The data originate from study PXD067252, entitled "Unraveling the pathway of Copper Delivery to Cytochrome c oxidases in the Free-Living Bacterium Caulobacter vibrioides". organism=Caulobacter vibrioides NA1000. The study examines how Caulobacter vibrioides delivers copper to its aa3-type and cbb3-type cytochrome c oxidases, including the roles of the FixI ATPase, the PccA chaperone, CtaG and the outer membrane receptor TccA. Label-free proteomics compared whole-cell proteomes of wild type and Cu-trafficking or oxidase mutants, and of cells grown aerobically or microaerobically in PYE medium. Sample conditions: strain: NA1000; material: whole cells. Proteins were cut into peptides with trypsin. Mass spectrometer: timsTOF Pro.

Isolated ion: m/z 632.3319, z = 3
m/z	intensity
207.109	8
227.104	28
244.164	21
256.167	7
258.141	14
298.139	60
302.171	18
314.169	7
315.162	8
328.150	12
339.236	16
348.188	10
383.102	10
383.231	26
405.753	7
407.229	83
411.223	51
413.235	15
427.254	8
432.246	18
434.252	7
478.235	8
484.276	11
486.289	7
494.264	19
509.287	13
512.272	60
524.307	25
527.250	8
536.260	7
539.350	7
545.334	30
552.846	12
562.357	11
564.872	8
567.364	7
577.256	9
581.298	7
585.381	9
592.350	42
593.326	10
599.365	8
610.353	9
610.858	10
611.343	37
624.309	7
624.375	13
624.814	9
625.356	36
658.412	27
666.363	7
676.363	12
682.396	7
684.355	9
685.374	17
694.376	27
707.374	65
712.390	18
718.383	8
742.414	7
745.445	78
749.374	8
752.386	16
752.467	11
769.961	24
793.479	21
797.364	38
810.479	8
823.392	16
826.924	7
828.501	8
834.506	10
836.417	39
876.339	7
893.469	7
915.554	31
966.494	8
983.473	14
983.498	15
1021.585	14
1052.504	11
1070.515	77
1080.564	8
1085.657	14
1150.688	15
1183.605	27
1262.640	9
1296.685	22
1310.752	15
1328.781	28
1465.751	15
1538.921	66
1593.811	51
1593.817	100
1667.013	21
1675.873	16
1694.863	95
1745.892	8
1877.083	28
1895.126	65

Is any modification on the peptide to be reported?
None to report.

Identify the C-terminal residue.
Residue: lysine (K).

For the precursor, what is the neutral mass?
The value is 1893.974 Da, the product of (m/z − 1.00728) and 3.

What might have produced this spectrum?
1. SITPEALISFEDGKPYK: 99%

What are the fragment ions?
- int. PEA, 298.139
- b3, 302.171
- int. EAL, 314.169
- int. TPE, 328.150
- y3, 407.229
- int. PEAL, 411.223
- int. EALI, 427.254
- int. PEALI, 524.307
- y9-NH3^2, 527.250
- b6-H2O, 581.298
- y5, 592.350
- int. PEALIS, 611.343
- b7-H2O, 694.376
- y6, 707.374
- b7, 712.390
- y7, 836.417
- y9-H2O, 1052.504
- y9, 1070.515
- y10, 1183.605
- y11, 1296.685
- y14, 1593.817
- y15, 1694.863

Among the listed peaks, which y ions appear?
y3, y5, y6, y7, y9, y10, y11, y14 and y15.